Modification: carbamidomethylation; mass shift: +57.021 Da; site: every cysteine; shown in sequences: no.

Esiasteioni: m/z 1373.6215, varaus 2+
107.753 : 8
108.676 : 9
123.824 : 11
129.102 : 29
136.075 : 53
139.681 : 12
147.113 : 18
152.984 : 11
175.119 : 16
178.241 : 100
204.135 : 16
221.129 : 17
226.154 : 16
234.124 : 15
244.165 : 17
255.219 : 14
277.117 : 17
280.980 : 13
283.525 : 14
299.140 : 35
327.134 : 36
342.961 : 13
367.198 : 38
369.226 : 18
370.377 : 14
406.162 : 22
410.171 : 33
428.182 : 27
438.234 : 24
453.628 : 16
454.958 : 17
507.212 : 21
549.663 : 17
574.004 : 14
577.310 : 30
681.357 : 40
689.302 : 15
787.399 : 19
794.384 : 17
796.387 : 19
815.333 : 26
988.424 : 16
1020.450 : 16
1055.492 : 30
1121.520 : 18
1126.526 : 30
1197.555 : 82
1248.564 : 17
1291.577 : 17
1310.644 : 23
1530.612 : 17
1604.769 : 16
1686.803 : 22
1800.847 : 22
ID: YYTFEELDNNFIAACVDKDAYGK
Confidence: 99%
Elemental formula: C124H176N28O41S | Monoisotopic mass: 2745.2268 Da | Matched intensity: 53% | Protein: Isoleucine--tRNA ligase (ileS, A0AAD1BKA8) | Location: 443-465 | Organism: Prevotella intermedia | Precursor neutral mass: 2745.228 Da | Order not shown by the fragments: F4-L7, D8-F11, C15-V16, K18-D19
Ions assigned: y11 (1197.555) | imm. Y (136.075) | y6 (681.357) | y3 (367.198) | b2 (327.134) | a2 (299.140) | b3-18 (410.171) | y9 (1055.492) | y10 (1126.526) | y1-18 (129.102) | b3 (428.182) | b6-18 (815.333) | y4 (438.234) | y12 (1310.644) | internal-FEE (406.162) | y16 (1800.847) | internal-TFEE (507.212) | y7 (796.387) | y1 (147.113) | internal-FE (277.117) | b22-18(2+) (1291.577) | y2 (204.135)

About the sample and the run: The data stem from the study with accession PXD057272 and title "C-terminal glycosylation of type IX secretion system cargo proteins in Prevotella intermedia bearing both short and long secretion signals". The sample under study is from Prevotella intermedia ATCC 25611 = DSM 20706. Sample details: strain: ATCC 25611; medium: brain-heart infusion and tryptic soy broth with hemin, vitamin K and cysteine; time: 24 h growth. The enzyme used for digestion was trypsin. Mass spectrometer used: Orbitrap Fusion Lumos.